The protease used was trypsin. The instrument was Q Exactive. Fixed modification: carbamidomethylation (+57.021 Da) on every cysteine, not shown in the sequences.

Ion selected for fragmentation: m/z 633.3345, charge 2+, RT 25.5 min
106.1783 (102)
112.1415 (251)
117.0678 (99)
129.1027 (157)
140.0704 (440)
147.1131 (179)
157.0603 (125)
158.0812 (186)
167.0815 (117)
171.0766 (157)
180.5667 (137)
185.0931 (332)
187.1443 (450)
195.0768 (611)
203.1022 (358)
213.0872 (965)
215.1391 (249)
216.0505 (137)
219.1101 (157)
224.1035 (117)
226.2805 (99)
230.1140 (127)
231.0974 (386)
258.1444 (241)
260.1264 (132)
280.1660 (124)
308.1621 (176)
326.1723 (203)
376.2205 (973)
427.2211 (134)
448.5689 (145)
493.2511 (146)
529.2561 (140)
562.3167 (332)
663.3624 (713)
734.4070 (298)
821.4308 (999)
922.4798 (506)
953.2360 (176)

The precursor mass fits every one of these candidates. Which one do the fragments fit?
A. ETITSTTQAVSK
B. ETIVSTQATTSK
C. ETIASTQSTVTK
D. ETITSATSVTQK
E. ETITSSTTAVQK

ETITSATSVTQK, choice D.

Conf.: 99%
Peaks accounted for: 147.1131 is y1 +K; 376.2205 is y3 +TQ; 562.3167 is y5 +SV; 663.3624 is y6 +T; 734.4070 is y7 +A; 821.4308 is y8 +S; 922.4798 is y9 +T; 231.0974 is b2 +ET; 129.1027 is y1-H2O; 258.1444 is y2-NH3; 213.0872 is b2-H2O; 326.1723 is b3-H2O; 427.2211 is b4-H2O; 203.1022 is a2; 187.1443 is TI-CO internal; 215.1391 is TI internal; 230.1140 is TQ internal